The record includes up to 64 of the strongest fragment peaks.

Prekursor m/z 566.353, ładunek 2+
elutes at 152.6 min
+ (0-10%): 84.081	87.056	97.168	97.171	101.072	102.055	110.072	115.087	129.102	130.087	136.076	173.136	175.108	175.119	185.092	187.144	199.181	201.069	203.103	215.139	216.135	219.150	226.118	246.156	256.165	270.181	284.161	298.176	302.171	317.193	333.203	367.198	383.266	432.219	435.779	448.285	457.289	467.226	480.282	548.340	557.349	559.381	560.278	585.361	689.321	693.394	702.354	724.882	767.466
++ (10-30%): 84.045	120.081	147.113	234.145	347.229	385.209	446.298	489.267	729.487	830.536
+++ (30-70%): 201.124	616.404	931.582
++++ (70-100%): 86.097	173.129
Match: SLTTLGLVISK [0.99]
Molecular formula: C51H94N12O16
Calculated monoisotopic mass: 1130.6911 Da
Share of listed intensity explained: 73%
Neutral mass: 1130.691 Da
Order not shown by the fragments: S1-L2
Assigned peaks: y1 = 147.113, y2 = 234.145, y3 = 347.229, y4 = 446.298, y5 = 559.381, y6 = 616.404, y7 = 729.487, y8 = 830.536, y9 = 931.582, b2 = 201.124, b3 = 302.171, y1-H2O = 129.102, y1-NH3 = 130.087, y2-H2O = 216.135, y9-H2O²⁺ = 457.289, b3-H2O = 284.161, b4-H2O = 385.209, b8-H2O = 767.466, a2 = 173.129, precursor-H2O²⁺ = 557.349, internal TT-CO = 175.108, internal TT-H2O = 185.092, internal LT-CO = 187.144, internal TT = 203.103, internal LT = 215.139, internal GLV = 270.181, internal LGLV = 383.266, Imm-K-NH3 = 84.081, Imm-L/I = 86.097

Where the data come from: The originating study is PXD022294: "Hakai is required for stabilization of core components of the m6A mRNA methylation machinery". Sample organism: Drosophila melanogaster. Conditions of this sample: strain: S2R+; material: cells; genotype: control knockdown (lacZ dsRNA). The digest was prepared with trypsin. MS instrument: Q Exactive Plus | fragmentation: HCD.